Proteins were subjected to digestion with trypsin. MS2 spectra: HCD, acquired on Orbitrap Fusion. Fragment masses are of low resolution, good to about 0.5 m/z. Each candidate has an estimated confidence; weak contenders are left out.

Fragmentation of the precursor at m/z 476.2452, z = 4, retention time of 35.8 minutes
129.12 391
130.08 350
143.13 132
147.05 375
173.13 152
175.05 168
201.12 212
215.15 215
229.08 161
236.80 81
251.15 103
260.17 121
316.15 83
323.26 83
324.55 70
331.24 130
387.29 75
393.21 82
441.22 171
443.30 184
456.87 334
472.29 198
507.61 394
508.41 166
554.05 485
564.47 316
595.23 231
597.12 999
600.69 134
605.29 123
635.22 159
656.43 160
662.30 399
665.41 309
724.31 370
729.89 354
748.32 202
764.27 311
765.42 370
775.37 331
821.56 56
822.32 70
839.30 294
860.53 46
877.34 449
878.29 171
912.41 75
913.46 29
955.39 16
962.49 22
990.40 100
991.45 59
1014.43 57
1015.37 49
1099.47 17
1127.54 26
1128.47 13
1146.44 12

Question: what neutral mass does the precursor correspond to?
1900.952 Da, i.e. (m/z − 1.00728) × 4.

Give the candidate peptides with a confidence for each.
LEERGYEIHISDEALK
Assignment confidence: secure, 99%

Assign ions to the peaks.
y1-H2O: 129.12
y1: 147.05
a2: 215.15
y2: 260.17
y3: 331.24
b11+++ or y4-NH3: 443.30
y8++: 456.87
y14+++: 554.05
b9++: 564.47
y15+++: 597.12
y6: 662.30
b6: 748.32
y7: 775.37
y14-H2O++: 821.56
b7: 877.34
b7 isotope: 878.29
y8: 912.41
y8 isotope: 913.46
a8: 962.49
b8: 990.40
b8 isotope: 991.45
b9: 1127.54
b9 isotope: 1128.47

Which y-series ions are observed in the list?
y1, y2, y3, y6, y7, y8, y14 and y15.

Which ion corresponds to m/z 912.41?
m/z 912.41, ion y8, the last 8 residues (HISDEALK), charge 1+.